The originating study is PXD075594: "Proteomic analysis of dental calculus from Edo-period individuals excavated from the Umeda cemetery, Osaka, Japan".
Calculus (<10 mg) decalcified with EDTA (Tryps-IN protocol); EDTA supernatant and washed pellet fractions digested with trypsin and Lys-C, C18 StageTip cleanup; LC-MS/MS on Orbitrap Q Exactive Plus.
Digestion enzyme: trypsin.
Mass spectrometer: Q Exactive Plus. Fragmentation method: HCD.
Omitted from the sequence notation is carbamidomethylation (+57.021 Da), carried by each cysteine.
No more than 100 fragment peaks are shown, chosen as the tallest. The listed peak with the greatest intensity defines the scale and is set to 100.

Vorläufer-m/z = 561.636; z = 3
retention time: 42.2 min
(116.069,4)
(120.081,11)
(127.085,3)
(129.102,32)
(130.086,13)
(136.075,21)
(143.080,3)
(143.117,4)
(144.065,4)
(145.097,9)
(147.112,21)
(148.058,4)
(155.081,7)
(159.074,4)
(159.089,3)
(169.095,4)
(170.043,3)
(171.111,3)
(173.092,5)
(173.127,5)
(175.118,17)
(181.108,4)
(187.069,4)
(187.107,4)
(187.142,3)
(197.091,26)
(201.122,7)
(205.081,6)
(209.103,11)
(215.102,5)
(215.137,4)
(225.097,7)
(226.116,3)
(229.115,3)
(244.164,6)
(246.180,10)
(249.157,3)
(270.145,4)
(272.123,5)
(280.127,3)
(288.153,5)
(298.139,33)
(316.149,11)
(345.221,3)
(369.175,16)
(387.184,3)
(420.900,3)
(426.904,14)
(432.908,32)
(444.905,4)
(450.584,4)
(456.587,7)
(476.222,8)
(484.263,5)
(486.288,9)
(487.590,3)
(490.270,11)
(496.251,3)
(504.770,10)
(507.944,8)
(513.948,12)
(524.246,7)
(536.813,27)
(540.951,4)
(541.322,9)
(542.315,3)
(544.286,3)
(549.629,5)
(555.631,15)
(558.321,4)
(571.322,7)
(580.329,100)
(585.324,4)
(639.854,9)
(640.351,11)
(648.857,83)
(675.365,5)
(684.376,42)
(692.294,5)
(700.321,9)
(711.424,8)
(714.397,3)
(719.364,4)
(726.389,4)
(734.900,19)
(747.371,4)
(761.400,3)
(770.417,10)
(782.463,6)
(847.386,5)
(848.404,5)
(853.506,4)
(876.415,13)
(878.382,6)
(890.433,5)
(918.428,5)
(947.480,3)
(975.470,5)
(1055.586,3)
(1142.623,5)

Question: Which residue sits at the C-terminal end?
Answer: Arginine (R)

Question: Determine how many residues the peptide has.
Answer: It contains 17 residues.

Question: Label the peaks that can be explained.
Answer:
- 175.118: y1 +R
- 345.221: y3 +VA
- 486.288: y10++
- 536.813: y11++ +T
- 580.329: y12++ +S
- 648.857: y13++ +H
- 684.376: y14++ +A
- 456.587: y14+++
- 734.900: y15++ +T
- 490.270: y15+++
- 770.417: y16++ +A
- 513.948: y16+++
- 144.065: b1 +[Acetyl]-T
- 215.102: b2 +A
- 316.149: b3 +T
- 387.184: b4 +A
- 524.246: b5 +H
- 541.322: y5-NH3
- 711.424: y7-NH3
- 782.463: y8-NH3
- 853.506: y9-NH3
- 1055.586: y11-NH3
- 1142.623: y12-NH3
- 571.322: y12-H2O++
- 639.854: y13-H2O++
- 640.351: y13-NH3++
- 675.365: y14-H2O++
- 726.389: y15-NH3++
- 197.091: b2-H2O
- 298.139: b3-H2O
- 369.175: b4-H2O
- 116.069: a1
- 187.107: a2
- 288.153: a3
- 496.251: a5
- 555.631: p-H2O+++
- 143.080: int(AA)
- 143.117: int(GI-CO)
- 145.097: int(AT-CO)
- 155.081: int(AT-H2O)
- 171.111: int(GI)
- 173.092: int(AT)
- 181.108: int(AH-CO)
- 209.103: int(AH)
- 225.097: int(HS)

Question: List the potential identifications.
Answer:
1. [Acetyl]-TATAHSTTAAGIGRVAR, probability 0.99